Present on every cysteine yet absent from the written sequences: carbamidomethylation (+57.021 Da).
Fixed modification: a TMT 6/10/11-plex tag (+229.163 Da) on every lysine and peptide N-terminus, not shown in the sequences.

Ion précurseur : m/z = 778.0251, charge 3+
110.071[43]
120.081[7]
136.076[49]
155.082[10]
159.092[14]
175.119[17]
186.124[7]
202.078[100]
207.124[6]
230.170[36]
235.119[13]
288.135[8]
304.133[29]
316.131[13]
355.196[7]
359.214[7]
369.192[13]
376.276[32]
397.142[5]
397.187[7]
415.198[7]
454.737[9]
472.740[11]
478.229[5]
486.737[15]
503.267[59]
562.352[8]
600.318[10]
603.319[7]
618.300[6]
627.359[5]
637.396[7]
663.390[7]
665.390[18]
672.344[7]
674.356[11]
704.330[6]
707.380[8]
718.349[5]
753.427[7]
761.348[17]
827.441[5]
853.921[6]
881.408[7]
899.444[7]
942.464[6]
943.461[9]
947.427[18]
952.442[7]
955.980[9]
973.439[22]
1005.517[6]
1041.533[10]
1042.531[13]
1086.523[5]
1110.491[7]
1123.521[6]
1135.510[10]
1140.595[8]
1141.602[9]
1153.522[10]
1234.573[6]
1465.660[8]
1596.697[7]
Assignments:
  136.076 imm Y
  159.092 imm W
  175.119 y1
  230.170 tag ion
  359.214 b1
  603.319 y5
  704.330 b4
  718.349 y6
  761.348 b5
  881.408 y7
  947.427 b6
  1110.491 b7
  1123.521 y9
  1596.697 b11-H2O
Sequence: ETEN(deam)GWYVNQYDNLSNR
Probability correct: 95%
Mods: deamidation on N4; Backbone bonds with an ion: 10 of 16; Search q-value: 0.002; Order not shown by the fragments: T2-N4, N9-Q10, N13-N16

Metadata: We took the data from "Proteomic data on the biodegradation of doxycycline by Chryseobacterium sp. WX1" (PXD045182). The sample was sourced from Chryseobacterium sp. P567. Sample conditions: strain: WX1; material: cells; time: 24 h; medium: doxycycline degradation medium. Proteins were cut into peptides with trypsin. MS2 spectra: HCD, acquired on Orbitrap Exploris 480.